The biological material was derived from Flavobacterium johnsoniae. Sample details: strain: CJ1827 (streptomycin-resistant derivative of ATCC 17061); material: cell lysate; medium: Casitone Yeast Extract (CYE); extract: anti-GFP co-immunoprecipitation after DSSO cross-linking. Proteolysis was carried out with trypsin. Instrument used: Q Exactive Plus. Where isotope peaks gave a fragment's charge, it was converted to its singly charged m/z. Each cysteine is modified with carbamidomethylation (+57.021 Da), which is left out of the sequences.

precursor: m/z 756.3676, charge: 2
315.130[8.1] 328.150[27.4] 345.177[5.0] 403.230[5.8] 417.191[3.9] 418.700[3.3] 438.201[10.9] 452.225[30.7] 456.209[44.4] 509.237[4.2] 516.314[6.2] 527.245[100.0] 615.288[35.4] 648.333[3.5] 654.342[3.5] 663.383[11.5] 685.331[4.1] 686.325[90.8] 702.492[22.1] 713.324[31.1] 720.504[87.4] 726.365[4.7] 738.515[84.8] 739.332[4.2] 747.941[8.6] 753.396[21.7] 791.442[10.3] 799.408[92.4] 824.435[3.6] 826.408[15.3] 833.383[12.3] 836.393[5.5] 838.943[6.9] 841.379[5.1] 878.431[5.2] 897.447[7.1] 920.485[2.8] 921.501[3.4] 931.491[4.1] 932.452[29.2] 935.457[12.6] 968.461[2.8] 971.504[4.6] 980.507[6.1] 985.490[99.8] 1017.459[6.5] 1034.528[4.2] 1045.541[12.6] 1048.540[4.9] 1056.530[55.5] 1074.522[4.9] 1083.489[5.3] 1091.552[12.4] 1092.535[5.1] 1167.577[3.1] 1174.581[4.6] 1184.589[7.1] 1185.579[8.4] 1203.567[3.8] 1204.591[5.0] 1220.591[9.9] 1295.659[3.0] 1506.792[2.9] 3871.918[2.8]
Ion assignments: y3 +YNR = 452.23 | y4 +Y = 615.29 | y5 +A = 686.33 | y6 +I = 799.41 | y7 +W = 985.49 | y8 +A = 1056.53 | y9 +Q = 1184.59 | b3 +(+27.99)-IGE = 328.15 | b4 +Q = 456.21 | b5 +A = 527.25 | b6 +W = 713.32 | b7 +I = 826.41 | b8 +A = 897.45 | y7-NH3 = 968.46 | b4-H2O = 438.20 | b5-H2O = 509.24 | a6 = 685.33 | int(GEQ) = 315.13
Match: (+27.99)-IGEQAWIAYYNR
Match confidence: 85%
Not ruled out: none found
Modified residues: formylation on the N-terminus
Molecular formula: C70H98N18O20
Calculated mass: 1510.7205 Da
Precursor error: +0.1 ppm
Bonds covered: 7 of 11
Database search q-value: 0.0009
From protein: Starch-binding associating with outer membrane (SAMN05444388_103394, A0A1M5LA70)
Location: 409-420
Species: Flavobacterium johnsoniae